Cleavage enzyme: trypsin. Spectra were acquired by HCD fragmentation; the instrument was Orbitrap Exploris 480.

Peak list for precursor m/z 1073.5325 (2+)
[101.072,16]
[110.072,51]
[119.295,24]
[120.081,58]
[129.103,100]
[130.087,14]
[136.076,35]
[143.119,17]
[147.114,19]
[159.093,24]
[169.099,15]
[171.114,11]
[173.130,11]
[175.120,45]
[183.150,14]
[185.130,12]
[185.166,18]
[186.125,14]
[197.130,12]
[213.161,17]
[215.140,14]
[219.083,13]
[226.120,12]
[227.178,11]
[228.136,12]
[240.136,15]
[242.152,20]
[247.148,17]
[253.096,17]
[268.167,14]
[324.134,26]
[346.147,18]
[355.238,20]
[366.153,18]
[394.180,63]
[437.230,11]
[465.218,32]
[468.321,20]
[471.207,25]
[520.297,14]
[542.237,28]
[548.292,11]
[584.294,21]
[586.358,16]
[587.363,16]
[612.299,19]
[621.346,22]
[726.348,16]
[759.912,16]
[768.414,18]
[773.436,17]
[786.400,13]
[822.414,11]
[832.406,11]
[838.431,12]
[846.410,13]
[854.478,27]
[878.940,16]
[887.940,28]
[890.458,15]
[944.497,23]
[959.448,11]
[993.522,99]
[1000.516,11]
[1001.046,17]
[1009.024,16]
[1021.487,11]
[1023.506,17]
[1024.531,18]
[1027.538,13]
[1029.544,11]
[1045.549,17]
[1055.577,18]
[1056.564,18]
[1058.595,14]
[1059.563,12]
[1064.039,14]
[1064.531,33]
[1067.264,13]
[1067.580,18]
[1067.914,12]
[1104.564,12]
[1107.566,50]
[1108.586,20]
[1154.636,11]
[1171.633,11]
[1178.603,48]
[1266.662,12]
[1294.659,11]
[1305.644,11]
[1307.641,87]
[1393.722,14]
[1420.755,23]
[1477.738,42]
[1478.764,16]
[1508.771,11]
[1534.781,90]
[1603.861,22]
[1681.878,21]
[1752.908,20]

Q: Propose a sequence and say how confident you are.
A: FVM[Oxidation]AFGGIEANPQFTTLMR
Chance of being right: 0.99
Alternative assignments: -

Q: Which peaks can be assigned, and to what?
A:
993.52 → y8
1534.78 → y14
1307.64 → y11
394.18 → b3
120.08 → imm(F)
1107.57 → y9
1178.60 → y10
175.12 → y1
1477.74 → y13
1064.53 → p-H2O^2
465.22 → b4
621.35 → y5
1752.91 → y16
768.41 → y6
247.15 → b2
101.07 → imm(Q)
520.30 → y4
228.14 → internal GGI
548.29 → b5-CH4SO
1021.49 → b10-H2O
832.41 → y15-H2O^2

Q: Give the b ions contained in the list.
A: b2, b3 and b4.

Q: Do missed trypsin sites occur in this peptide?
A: None were missed.